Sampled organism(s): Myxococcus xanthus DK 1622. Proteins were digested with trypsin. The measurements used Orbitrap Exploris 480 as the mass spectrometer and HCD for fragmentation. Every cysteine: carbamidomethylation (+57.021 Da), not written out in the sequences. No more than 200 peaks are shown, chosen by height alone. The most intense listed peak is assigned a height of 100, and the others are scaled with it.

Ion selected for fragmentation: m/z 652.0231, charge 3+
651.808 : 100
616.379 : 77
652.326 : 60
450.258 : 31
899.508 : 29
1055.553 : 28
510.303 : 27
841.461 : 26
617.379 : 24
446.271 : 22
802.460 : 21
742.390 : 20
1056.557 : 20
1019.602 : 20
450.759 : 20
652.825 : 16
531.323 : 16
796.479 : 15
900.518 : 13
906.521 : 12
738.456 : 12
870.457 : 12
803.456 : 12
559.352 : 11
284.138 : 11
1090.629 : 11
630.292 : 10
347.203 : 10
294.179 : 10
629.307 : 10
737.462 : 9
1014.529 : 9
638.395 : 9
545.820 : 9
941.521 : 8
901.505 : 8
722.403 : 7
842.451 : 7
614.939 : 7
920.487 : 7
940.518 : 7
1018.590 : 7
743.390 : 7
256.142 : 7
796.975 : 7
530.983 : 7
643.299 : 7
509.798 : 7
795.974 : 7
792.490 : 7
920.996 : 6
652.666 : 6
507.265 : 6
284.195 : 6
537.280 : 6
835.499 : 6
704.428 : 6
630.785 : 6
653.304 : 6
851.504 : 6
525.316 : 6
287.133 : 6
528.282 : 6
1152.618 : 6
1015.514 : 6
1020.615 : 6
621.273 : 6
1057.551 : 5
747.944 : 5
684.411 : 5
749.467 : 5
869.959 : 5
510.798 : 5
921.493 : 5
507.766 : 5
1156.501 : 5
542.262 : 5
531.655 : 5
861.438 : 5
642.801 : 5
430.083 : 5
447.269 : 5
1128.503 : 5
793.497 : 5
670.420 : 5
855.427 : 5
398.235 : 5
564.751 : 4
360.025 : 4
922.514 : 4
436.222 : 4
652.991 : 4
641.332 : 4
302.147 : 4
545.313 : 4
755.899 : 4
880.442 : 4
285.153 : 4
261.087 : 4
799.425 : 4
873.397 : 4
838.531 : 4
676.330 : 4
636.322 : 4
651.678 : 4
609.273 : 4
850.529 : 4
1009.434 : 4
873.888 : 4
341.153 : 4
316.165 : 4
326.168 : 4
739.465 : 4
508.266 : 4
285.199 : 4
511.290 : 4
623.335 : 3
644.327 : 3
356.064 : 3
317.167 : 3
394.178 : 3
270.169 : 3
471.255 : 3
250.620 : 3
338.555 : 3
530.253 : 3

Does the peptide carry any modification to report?
Nope.

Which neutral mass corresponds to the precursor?
1953.047 Da, obtained as 3 × (m/z − 1.00728).

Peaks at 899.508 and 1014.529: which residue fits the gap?
They sit 115.021 apart, and that matches aspartate (D) (residue mass 115.027).

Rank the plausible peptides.
VTYGHALVVDPWGLVTAR
Estimated probability: 99%

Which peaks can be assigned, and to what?
616.38 y(6), 450.26 y(8) 2+, 899.51 y(8), 1055.55 b(10), 841.46 b(8), 617.38 y(6) M+1, 446.27 y(4), 802.46 y(7), 742.39 b(7), 1056.56 b(10) M+1, 450.76 y(8) 2+ M+1, 900.52 y(8) M+1, 559.35 y(5), 347.20 y(3), 629.31 b(6), 1014.53 y(9), 941.52 b(9) M+1, 940.52 b(9), 743.39 b(7) M+1, 284.20 int. ALV, 528.28 b(10) 2+, 1152.62 b(11), 1057.55 b(10) M+2, 922.51 b(9)-H2O